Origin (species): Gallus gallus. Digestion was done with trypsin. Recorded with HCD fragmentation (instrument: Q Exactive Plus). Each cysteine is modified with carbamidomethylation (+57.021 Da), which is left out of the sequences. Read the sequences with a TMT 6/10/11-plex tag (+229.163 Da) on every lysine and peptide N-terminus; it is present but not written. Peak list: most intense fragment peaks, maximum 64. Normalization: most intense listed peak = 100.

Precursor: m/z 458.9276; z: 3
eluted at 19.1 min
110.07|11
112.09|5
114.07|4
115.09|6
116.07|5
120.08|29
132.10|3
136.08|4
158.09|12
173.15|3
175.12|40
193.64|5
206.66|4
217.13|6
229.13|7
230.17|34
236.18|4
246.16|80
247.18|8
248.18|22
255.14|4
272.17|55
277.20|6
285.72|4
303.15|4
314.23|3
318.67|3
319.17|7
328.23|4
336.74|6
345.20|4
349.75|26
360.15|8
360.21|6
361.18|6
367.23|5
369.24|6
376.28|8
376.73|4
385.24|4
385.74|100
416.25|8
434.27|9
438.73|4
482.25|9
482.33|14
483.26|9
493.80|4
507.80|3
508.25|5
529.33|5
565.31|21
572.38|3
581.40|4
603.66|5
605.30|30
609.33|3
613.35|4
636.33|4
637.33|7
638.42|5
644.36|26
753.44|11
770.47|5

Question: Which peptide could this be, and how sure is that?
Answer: RLVGDPFDAR [0.99]

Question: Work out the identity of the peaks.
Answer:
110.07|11 [?]
112.09|5 [imm. R-NH3]
114.07|4 [?]
115.09|6 [?]
116.07|5 [?]
120.08|29 [imm. F]
132.10|3 [?]
136.08|4 [?]
158.09|12 [y1-NH3]
173.15|3 [?]
175.12|40 [y1]
193.64|5 [b1++]
206.66|4 [?]
217.13|6 [?]
229.13|7 [y2-NH3]
230.17|34 [cleaved tag]
236.18|4 [?]
246.16|80 [y2]
247.18|8 [?]
248.18|22 [?]
255.14|4 [?]
272.17|55 [?]
277.20|6 [?]
285.72|4 [?]
303.15|4 [y5++]
314.23|3 [?]
318.67|3 [?]
319.17|7 [?]
328.23|4 [b4++]
336.74|6 [?]
345.20|4 [?]
349.75|26 [?]
360.15|8 [int. DPF]
360.21|6 [?]
361.18|6 [y3]
367.23|5 [?]
369.24|6 [?]
376.28|8 [?]
376.73|4 [b5-H2O++]
385.24|4 [?]
385.74|100 [b5++]
416.25|8 [?]
434.27|9 [b6++]
438.73|4 [?]
482.25|9 [?]
482.33|14 [b2-NH3]
483.26|9 [?]
493.80|4 [?]
507.80|3 [b7++]
508.25|5 [y4]
529.33|5 [?]
565.31|21 [b8++]
572.38|3 [?]
581.40|4 [b3-NH3]
603.66|5 [?]
605.30|30 [y5]
609.33|3 [?]
613.35|4 [?]
636.33|4 [?]
637.33|7 [?]
638.42|5 [b4-NH3]
644.36|26 [?]
753.44|11 [b5-NH3]
770.47|5 [b5]